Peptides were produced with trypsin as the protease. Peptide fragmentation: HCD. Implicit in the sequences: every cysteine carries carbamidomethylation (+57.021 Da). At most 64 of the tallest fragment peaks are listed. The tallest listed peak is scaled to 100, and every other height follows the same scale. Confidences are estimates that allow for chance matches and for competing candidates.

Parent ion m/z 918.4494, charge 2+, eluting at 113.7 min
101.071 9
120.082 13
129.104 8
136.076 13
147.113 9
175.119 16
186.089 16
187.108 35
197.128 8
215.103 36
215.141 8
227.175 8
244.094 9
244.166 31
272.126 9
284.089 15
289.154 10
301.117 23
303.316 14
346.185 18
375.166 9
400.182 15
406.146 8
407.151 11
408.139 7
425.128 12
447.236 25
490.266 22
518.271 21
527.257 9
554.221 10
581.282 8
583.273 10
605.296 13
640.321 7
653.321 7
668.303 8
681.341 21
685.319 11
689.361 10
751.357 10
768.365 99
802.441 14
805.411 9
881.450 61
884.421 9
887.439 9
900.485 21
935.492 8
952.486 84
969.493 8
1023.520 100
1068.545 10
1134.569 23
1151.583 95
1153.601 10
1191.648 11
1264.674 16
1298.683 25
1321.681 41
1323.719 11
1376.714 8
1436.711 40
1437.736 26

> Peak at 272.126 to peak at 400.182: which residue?
The residue matching the gap of 128.056 is glutamine (Q), residue mass 128.059.

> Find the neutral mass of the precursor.
Mass (neutral) 1834.884 Da, computed as (m/z − 1.00728) × 2.

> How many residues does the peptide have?
It contains 18 residues.

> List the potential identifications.
DVGQDGLQAAISYATGNR - confident, 99%

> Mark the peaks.
ion	m/z
Q immonium	101.071
Y immonium	136.076
y(1)	175.119
internal GQ	186.089
a(2)	187.108
b(2)	215.103
internal QD	244.094
b(3)	272.126
internal GQD	301.117
y(3)	346.185
b(4)	400.182
y(4)	447.236
y(5)	518.271
b(6)-H2O	554.221
y(6)	681.341
b(7)	685.319
y(7)	768.365
y(8)	881.450
b(9)	884.421
y(9)	952.486
y(10)	1023.520
b(11)	1068.545
y(11)-NH3	1134.569
y(11)	1151.583
y(12)	1264.674
y(13)	1321.681
y(14)	1436.711

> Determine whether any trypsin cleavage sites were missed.
The peptide contains none.